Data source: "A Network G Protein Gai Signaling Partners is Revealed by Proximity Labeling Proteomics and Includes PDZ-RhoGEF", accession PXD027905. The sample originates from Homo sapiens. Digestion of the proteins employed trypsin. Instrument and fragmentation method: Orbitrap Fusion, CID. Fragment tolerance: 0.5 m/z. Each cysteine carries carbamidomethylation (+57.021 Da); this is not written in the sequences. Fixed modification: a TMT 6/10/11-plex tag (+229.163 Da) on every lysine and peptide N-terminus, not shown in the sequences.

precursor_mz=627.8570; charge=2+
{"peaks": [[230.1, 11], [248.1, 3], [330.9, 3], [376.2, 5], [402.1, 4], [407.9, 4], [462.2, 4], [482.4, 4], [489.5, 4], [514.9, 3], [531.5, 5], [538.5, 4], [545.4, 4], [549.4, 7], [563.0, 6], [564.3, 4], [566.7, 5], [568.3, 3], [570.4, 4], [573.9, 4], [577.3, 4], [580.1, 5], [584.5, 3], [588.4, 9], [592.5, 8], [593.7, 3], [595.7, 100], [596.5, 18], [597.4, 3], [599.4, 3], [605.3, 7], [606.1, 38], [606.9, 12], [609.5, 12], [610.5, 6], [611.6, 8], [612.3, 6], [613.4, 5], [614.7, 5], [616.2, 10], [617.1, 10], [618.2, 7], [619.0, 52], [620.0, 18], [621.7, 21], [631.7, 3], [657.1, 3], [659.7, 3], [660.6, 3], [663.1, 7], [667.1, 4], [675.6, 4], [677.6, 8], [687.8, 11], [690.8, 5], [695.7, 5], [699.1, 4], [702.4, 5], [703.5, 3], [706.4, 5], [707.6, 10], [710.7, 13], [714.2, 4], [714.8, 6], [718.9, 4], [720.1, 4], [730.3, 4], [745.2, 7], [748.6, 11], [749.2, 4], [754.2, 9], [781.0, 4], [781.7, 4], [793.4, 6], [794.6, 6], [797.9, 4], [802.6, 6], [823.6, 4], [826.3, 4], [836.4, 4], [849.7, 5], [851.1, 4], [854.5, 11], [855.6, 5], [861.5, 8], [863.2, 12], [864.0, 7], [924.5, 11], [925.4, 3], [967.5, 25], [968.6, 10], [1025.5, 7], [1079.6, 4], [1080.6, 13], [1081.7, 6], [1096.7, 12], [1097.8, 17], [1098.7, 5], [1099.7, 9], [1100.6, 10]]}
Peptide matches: {"TMSGTFLLR": "confident, 99%"}
PTMs: only the fixed ones
Monoisotopic mass: 1253.7005 Da
Mass error: -0.8 ppm
Protein match: Signal transducer and activator of transcription 2 (STAT2, P52630)
Organism: Homo sapiens
Neutral mass: 1253.699 Da
Order not shown by the fragments: G4-F6
Fragment annotation:
706.4 y6
793.4 y7
924.5 y8
462.2 b2
854.5 b6
967.5 b7
1080.6 b8
588.4 b4-H2O
836.4 b6-H2O
619.0 parent-H2O++
855.6 b6 M+1
925.4 y8 M+1
968.6 b7 M+1
1081.7 b8 M+1